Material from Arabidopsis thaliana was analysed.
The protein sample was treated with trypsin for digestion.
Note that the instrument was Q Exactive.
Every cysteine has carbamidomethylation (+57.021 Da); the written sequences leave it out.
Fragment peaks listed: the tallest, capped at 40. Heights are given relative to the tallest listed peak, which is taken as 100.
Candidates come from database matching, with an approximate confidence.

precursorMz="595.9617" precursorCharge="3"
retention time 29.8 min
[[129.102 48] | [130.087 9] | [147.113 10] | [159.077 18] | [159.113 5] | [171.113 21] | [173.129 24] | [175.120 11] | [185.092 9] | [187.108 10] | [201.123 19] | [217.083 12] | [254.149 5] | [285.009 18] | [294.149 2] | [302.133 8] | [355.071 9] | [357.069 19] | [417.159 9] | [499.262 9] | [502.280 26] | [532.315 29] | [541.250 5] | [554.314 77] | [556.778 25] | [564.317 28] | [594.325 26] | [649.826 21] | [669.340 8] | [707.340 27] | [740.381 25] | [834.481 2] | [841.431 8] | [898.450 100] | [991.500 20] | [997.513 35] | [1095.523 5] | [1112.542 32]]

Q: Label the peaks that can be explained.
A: 129.102 (y1-H2O), 130.087 (y1-NH3), 147.113 (y1), 159.077 (internal GT), 159.113 (internal SV-CO), 171.113 (b2), 187.108 (internal SV), 217.083 (internal TD), 254.149 (b3-H2O), 302.133 (internal DSV), 417.159 (internal DSVD), 499.262 (y9++), 554.314 (y4), 556.778 (y10++), 649.826 (y12++), 669.340 (y5), 707.340 (y13++), 740.381 (y6), 841.431 (y7), 898.450 (y8), 997.513 (y9), 1095.523 (y10-NH3), 1112.542 (y10)

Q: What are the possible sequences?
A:
- LGTTDSVDVGTADHNRK [very high, 99%]

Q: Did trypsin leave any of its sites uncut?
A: The count is 1, after R16.

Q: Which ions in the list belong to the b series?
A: b2.

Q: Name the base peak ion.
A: At m/z 898.450 the ion is y8, which denotes the last 8 residues (GTADHNRK), charge 1+.

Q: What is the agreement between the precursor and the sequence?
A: Using the theoretical m/z of 595.9624, one obtains an error of -1.1 ppm.